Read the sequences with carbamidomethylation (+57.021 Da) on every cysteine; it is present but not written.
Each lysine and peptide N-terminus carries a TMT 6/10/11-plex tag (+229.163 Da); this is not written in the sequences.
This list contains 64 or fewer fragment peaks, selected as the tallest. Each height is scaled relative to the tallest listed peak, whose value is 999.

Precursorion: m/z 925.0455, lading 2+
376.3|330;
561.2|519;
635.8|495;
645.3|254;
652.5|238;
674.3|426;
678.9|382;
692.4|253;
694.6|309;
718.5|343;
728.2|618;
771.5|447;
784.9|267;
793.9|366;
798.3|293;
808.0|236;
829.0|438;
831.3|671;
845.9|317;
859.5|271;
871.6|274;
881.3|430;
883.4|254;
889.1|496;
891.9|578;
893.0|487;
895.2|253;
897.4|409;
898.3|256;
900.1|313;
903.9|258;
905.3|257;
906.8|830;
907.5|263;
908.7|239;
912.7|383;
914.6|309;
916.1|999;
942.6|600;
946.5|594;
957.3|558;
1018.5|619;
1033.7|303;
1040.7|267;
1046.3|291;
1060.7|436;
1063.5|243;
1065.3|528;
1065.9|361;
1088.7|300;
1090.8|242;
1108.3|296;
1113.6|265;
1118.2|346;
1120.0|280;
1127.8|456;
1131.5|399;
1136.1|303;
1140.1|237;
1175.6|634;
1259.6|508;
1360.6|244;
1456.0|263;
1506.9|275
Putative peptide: LSMLSQEIQTLK
Probability: 99%
Mods: only the fixed ones | Formula: C76[13C]8H147N17[15N]2O24S | Calculated monoisotopic mass: 1848.0796 Da | Bonds covered: 9 of 11 | Residues the ladder does not order: S2-M3, Q6-E7
Interpreted peaks: 376.3: y1+ +K, 718.5: y4+ +QTL, 831.3: y5+ +I, 1088.7: y7+ +QE, 1175.6: y8+ +S, 645.3: y9++ +L, 1506.9: y11+ +SM, 561.2: b3+ +LSM, 674.3: b4+ +L, 1018.5: b7+ +SQE, 1131.5: b8+ +I, 1259.6: b9+ +Q, 1360.6: b10+ +T, 1113.6: b8-H2O+, 916.1: parent-H2O++

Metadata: Sample from Homo sapiens. Experimental condition: fraction: 2. The peptides come from proteins digested with trypsin. The mass spectrometer used was Orbitrap Fusion Lumos, with CID as the fragmentation method. Expect fragment mass errors of up to 0.5 m/z.